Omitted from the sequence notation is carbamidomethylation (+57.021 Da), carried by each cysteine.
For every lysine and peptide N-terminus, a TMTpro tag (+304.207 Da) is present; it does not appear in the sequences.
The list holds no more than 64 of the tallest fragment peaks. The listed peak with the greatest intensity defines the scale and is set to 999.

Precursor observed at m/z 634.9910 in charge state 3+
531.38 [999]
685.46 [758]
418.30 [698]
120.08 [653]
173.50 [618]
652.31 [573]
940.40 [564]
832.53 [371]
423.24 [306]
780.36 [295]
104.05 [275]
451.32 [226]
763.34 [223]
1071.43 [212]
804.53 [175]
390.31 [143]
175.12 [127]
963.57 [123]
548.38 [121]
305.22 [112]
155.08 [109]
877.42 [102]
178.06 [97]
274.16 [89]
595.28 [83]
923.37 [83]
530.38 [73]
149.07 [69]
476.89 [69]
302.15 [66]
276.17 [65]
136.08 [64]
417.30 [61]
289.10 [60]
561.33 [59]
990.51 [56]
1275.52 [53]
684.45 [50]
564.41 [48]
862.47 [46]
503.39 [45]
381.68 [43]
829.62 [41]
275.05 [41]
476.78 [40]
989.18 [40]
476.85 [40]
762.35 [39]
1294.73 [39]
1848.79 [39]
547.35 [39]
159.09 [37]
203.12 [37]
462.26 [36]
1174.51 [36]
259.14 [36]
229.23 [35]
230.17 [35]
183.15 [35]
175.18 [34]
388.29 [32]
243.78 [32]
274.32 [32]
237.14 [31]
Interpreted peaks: y1 +R 175.12 | y2 +T 276.17 | y3 +F 423.24 | y5 +GD 595.28 | y6 +G 652.31 | y7 +Q 780.36 | y8 +C 940.40 | y9 +M 1071.43 | y11 +GF 1275.52 | b1 +I 418.30 | b2 +I 531.38 | b4 +PG 685.46 | b5 +F 832.53 | b6 +M 963.57 | y2-NH3 259.14 | y3-H2O 2+ 203.12 | y7-H2O 762.35 | y7-NH3 763.34 | y7-H2O 2+ 381.68 | y8-NH3 923.37 | a1 390.31 | a2 503.39 | a5 804.53 | int PG 155.08 | int CQ 289.10 | int PGF 302.15 | immonium M 104.05 | immonium F 120.08 | intact tag 305.22
Matches: {"IIPGFMCQGGDFTR": "99%"}
Molecular formula: C78[13C]7H132N20[15N]2O23S2
Calculated monoisotopic mass: 1901.9453 Da
Mass error: +3.1 ppm
Cleavages seen: 12 of 13
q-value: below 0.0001
Source protein: Peptidyl-prolyl cis-trans isomerase A (Ppia, P17742)
Measured neutral mass: 1901.951 Da
Stretches of unproven order: G10-D11

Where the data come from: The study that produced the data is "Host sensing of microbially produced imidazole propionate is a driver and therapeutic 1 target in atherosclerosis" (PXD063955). The sample material stems from Mus musculus. Proteins were cut into peptides with trypsin. Measured on Orbitrap Fusion (HCD).